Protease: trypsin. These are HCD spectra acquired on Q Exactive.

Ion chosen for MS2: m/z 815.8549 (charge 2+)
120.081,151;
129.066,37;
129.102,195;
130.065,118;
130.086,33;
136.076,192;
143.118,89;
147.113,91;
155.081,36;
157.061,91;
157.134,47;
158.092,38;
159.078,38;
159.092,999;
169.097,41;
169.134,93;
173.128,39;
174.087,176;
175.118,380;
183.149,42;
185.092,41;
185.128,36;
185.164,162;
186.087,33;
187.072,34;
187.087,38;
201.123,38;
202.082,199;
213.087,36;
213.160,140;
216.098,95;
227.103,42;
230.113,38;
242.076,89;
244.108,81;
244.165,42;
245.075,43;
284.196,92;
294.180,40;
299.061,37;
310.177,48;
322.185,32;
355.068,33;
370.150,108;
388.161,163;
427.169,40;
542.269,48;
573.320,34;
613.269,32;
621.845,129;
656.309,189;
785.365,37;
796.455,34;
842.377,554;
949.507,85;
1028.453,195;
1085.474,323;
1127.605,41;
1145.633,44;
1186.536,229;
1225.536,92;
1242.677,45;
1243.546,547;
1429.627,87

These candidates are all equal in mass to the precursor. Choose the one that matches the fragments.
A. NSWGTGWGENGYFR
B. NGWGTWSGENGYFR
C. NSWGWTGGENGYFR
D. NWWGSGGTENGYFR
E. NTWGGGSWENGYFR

The answer is A, NSWGTGWGENGYFR. Matched b and y fragment ions: 13 for A, 6 for B, 11 for C, 5 for D and 6 for E.

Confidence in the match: 0.99
Matched peaks: 175.118 -> y1, 322.185 -> y2, 542.269 -> y4, 656.309 -> y5, 785.365 -> y6, 842.377 -> y7, 1028.453 -> y8, 1085.474 -> y9, 1186.536 -> y10, 1243.546 -> y11, 1429.627 -> y12, 202.082 -> b2, 388.161 -> b3, 158.092 -> y1-NH3, 1225.536 -> y11-H2O, 613.269 -> y11-H2O(2+), 370.150 -> b3-H2O, 427.169 -> b4-H2O, 174.087 -> a2, 187.072 -> internal-GE, 216.098 -> internal-GTG, 244.108 -> internal-WG, 120.081 -> imm F, 136.076 -> imm Y, 159.092 -> imm W